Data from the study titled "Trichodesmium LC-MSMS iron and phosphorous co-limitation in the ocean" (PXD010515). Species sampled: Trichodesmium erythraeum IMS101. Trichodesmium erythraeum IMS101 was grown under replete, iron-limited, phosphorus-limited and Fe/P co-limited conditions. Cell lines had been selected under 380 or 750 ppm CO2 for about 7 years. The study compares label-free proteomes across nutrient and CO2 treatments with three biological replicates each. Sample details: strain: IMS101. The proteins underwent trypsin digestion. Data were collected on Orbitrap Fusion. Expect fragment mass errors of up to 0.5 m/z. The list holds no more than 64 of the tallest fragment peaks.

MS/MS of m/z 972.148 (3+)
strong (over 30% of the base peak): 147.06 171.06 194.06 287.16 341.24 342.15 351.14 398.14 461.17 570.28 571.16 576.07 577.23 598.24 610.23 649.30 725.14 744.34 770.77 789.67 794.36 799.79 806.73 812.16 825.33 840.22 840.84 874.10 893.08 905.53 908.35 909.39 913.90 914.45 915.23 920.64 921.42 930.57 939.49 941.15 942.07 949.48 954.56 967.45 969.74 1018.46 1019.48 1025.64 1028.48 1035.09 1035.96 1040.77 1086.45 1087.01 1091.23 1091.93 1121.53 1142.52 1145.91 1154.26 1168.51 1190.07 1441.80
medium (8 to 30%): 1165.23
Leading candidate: LVEMHADSREEIESAQAGDIVAIVGM[+15.9949]K (confidence 90%)
Theoretical neutral mass: 2913.4212 Da | Backbone bonds with an ion: 11 of 26 | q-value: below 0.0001 | Protein's organism: Trichodesmium erythraeum | Observed mass: 2913.422 Da | Residues whose order the peaks leave open: L1-H5, D7-E10, I12-E13, S14-Q16, G18-D19, V21-V24, G25-M26
Peak labels: 147.06 = y1; 341.24 = b6²⁺; 351.14 = y3; 610.23 = b5; 649.30 = b11²⁺; 770.77 = b13²⁺; 874.10 = y17²⁺; 913.90 = b16²⁺; 1018.46 = y10; 1019.48 = y10 13C; 1035.09 = b19²⁺; 1091.93 = b20²⁺; 1168.51 = b10